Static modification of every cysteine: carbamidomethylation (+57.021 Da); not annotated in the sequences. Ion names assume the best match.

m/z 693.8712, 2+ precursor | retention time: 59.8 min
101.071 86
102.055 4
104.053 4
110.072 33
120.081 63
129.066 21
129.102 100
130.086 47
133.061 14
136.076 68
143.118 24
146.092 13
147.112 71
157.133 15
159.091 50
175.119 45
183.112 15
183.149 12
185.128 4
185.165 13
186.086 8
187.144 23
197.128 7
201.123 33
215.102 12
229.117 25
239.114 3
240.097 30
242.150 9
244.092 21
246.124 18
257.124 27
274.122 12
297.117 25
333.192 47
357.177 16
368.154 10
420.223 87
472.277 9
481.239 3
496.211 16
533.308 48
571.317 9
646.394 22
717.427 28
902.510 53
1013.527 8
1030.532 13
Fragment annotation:
- immonium Q, 101.071
- y1-H2O, 129.102
- y1-NH3, 130.086
- y1, 147.112
- int. AL-CO, 157.133
- immonium W, 159.091
- int. AL, 185.128
- int. QG, 186.086
- a2, 201.123
- b2, 229.117
- int. DQ, 244.092
- int. QQ, 257.124
- y2, 333.192
- b3, 357.177
- y3, 420.223
- y4, 533.308
- y5, 646.394
- y6, 717.427
- y8, 902.510
- y9-NH3, 1013.527
Proposed sequence: LDQQGQALLSWK
Confidence: 99%
Competing matches: none
Modifications: none
Formula: C62H99N17O19
Monoisotopic mass: 1385.7303 Da
Precursor mass error: -1.8 ppm
Cleavages seen: 9 of 11
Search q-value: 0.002
Cleavage: one end was not made by the enzyme

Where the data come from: organism=Arabidopsis thaliana. The sample: strain: Col-0; material: roots; treatment: naphthyl acetic acid; dose: 5 µM; time: 3 days after treatment (17 days growth); medium: 0.3x Murashige and Skoog, 1% sucrose, liquid; extract: anti-GFP co-immunoprecipitation of crosslinked microsomes. The peptides come from proteins digested with trypsin. MS instrument: Q Exactive.